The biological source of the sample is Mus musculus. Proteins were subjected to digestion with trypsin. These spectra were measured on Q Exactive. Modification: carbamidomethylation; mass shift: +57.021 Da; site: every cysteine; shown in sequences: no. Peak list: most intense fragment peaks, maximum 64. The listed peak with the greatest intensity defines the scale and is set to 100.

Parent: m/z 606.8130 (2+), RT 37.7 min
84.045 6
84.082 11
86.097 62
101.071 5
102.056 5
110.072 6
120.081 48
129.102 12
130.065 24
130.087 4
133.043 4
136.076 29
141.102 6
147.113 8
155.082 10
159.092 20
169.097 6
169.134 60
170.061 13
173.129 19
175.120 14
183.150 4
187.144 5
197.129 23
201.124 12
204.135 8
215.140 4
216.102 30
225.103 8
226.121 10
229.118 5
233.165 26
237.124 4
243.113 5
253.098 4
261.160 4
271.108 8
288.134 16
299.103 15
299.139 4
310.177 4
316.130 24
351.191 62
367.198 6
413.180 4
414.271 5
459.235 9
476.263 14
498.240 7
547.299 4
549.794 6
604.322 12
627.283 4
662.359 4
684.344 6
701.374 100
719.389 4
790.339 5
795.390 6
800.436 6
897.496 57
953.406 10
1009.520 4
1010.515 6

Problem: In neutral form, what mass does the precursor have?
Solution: 1211.611 Da. Working: subtract the proton mass 1.00728 from the m/z, then multiply by 2.

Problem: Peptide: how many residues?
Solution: 11 residues in total.

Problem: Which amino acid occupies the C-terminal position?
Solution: That is arginine (R).

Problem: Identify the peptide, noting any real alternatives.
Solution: WEPVPGAPGFR (0.99)

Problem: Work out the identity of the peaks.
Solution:
- imm E-H2O, 84.045
- imm E, 102.056
- imm F, 120.081
- int. AP-CO, 141.102
- int. PG, 155.082
- imm W, 159.092
- int. AP, 169.097
- int. PV-CO, 169.134
- y1, 175.120
- int. PV, 197.129
- int. PGA, 226.121
- a2, 288.134
- b2, 316.130
- y7++, 351.191
- b3, 413.180
- y4-NH3, 459.235
- y4, 476.263
- y5, 547.299
- y6, 604.322
- y7-NH3, 684.344
- y7, 701.374
- y8, 800.436
- y9, 897.496
- y10-NH3, 1009.520

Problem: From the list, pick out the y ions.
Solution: y1, y4, y5, y6, y7, y8 and y9.

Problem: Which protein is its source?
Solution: Collagen alpha-1(VII) chain (Col7a1, Q63870), residues 888 to 898.